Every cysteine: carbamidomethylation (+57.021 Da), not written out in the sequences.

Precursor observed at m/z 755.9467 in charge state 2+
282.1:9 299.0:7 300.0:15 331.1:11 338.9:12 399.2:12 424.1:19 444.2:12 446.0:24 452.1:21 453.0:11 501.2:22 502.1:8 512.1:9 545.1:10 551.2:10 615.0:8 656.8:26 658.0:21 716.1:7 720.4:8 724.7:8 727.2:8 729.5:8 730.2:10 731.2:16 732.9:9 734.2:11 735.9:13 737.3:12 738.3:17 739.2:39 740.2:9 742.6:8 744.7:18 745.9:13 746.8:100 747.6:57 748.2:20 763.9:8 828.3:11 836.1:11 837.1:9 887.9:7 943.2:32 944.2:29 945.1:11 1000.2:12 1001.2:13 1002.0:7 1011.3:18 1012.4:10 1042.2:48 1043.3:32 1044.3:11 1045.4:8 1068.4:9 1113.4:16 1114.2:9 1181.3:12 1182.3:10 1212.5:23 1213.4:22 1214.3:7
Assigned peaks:
mz,ion
299.0,b3
338.9,b4-NH3
446.0,y4
452.1,b5-NH3
545.1,y5
658.0,y6
746.8,precursor-H2O²⁺
828.3,y8
836.1,b9-NH3
943.2,y9
1042.2,y10
1043.3,y10 isotope
1212.5,y12
1213.4,y12 isotope
Potential peptides:
1. QGLGIVDAVLVALDK: 99%
PTMs: none | Calculated mass: 1509.8766 Da | Mass error: +1.5 ppm | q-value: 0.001

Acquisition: Peptides were generated by digestion with trypsin. Acquired with CID fragmentation. Fragment masses are of low resolution, good to about 0.5 m/z.